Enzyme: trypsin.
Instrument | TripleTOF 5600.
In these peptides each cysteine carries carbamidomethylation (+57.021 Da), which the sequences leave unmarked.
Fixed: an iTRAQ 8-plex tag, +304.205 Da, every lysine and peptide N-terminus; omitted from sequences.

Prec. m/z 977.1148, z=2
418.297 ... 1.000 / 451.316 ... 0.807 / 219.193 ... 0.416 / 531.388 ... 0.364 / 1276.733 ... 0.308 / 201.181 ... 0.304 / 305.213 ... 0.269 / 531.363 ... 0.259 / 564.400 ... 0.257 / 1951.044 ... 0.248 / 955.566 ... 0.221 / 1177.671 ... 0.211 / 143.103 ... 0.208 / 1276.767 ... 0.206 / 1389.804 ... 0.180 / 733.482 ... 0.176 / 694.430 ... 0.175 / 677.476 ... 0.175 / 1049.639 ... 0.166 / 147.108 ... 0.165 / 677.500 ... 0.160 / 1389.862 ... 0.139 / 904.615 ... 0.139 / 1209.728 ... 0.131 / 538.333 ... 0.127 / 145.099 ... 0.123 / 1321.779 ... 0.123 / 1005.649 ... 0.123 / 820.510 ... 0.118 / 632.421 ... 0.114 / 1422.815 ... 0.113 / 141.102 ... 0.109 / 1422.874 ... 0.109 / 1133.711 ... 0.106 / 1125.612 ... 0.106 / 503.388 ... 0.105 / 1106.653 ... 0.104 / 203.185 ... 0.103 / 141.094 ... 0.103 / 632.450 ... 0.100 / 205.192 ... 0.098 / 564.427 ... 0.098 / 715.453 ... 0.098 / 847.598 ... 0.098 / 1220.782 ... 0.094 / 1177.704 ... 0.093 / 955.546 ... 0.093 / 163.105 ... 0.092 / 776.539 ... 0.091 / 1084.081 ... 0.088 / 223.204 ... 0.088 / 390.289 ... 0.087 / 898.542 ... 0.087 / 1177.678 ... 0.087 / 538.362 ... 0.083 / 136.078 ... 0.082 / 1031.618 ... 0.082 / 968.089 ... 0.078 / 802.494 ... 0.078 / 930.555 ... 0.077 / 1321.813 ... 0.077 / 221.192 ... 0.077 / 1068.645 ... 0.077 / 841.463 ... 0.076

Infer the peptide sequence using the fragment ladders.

Precursor m/z 977.1148, charge 2+, neutral mass 1952.215 Da.

y series from the C-terminal end, starting value H2O + H+ (19.018):
y1 451.316: +432.298 = K(+304.21)
y2 564.400: +113.084 = L/I
y3 677.476: +113.076 = L/I
y4 776.539: +99.063 = V
y ion 904.615: +128.076 = a gap, perhaps Q, or A + G
y ion 1005.649: +101.034 = T
y ion 1133.711: +128.062 = Q
Remaining mass between the last y ion and MH+: 819.51 = residues not identified by this step

The b series is read from the N-terminus and starts from a proton (1.007):
b1 418.297: +417.290 = L/I with the terminal +304.21
b2 531.388: +113.091 = L/I
b3 632.421: +101.033 = T
b4 733.482: +101.061 = T
b5 820.510: +87.028 = S
b ion 1106.653: +286.143 = residues not identified by this step
b ion 1177.671: +71.018 = A
b ion 1276.733: +99.062 = V
b ion 1389.804: +113.071 = L/I
The last b ion falls 545.41 short of MH+ minus water, which corresponds to residues not identified by this step

b 1106.653 plus y 904.615 differs from the neutral mass plus two protons by 57.04 = G

Match: ILTTSQTGAVIIK, calculated mass 1952.213 Da. These steps cannot tell L from I.

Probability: 99%
Assigned peaks: 451.316 = y1, 564.400 = y2, 677.476 = y3, 776.539 = y4, 847.598 = y5, 904.615 = y6, 1005.649 = y7, 1133.711 = y8, 1321.813 = y10, 1422.874 = y11, 418.297 = b1, 531.388 = b2, 632.421 = b3, 733.482 = b4, 820.510 = b5, 1106.653 = b8, 1177.671 = b9, 1276.733 = b10, 1389.804 = b11, 715.453 = b4-H2O, 802.494 = b5-H2O, 930.555 = b6-H2O, 1031.618 = b7-H2O, 503.388 = a2, 305.213 = whole tag